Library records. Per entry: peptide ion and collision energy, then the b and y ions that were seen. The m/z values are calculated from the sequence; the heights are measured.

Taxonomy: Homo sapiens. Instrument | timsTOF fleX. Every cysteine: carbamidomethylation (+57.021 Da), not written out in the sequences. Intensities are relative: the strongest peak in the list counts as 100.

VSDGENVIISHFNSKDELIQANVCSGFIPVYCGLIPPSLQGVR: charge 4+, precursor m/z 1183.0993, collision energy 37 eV
853.489 80 y8
884.993 100 y16^2+
927.478 34 b9
966.573 64 y9
1049.526 75 b19^2+
1110.569 81 y20^2+
1136.679 56 y11
1255.630 39 b23^2+

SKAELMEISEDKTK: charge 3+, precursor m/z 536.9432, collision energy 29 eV
660.339 14 b6
707.357 43 y6
902.465 48 b8
949.484 100 y8
989.497 26 b9
1080.524 49 y9

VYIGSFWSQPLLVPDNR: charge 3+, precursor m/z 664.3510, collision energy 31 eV
923.531 73 y8
940.456 100 b8
1051.589 49 y9
1068.515 98 b9
1138.621 49 y10